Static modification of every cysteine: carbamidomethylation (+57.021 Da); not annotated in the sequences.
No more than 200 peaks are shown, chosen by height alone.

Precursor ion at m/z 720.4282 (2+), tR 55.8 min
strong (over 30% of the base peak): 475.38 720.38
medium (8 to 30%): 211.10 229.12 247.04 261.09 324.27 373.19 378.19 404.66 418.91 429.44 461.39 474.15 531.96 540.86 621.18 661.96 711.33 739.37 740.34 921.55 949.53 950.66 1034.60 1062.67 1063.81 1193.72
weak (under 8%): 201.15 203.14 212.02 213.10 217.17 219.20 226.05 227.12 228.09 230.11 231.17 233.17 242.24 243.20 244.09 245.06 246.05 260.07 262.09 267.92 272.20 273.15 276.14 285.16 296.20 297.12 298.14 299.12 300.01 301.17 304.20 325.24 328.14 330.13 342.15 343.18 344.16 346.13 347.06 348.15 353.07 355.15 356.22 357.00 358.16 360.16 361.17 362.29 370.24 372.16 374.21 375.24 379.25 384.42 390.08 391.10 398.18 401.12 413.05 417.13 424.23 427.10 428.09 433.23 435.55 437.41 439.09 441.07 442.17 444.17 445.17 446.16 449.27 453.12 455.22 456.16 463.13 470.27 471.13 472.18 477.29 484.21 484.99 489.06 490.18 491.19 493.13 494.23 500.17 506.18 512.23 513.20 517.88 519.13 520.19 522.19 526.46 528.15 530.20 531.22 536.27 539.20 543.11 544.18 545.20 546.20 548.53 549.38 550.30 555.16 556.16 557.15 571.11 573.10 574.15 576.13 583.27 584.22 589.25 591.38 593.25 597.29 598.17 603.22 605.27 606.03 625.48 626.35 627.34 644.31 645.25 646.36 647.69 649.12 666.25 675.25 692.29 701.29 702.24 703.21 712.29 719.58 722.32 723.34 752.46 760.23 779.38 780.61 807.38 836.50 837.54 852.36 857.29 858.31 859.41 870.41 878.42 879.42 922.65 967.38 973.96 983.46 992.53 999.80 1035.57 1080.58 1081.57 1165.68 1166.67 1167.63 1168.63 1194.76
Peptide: RKPMIIPIIMEV (near certain, 99%)
Formula: C66H118N16O15S2 | Precursor error: +1.0 ppm | Intensity explained: 29% | Bonds covered: 7 of 11 | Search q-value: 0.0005 | Organism: Bacillus subtilis
Peak annotations: 247.04 y2, 378.19 y3, 701.29 y6, 285.16 b2, 626.35 b5, 739.37 b6, 836.50 b7, 418.91 b7(2+), 949.53 b8, 475.38 b8(2+), 1062.67 b9, 531.96 b9(2+), 1193.72 b10, 229.12 y2-H2O, 360.16 y3-H2O, 711.33 precursor-H2O(2+), 379.25 y3 iso1, 627.34 b5 iso1, 740.34 b6 iso1, 837.54 b7 iso1, 950.66 b8 iso1, 1063.81 b9 iso1, 1194.76 b10 iso1

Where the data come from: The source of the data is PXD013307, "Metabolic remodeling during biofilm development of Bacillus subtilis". In terms of species, the sample is from Bacillus subtilis subsp. subtilis NCIB 3610 = ATCC 6051 = DSM 10. Recorded for this sample: strain: NCIB 3610; material: pellicle biofilm cells; time: 28 h. The proteins were cleaved with trypsin. Method used for fragmentation: HCD. Fragment tolerance: 0.5 m/z.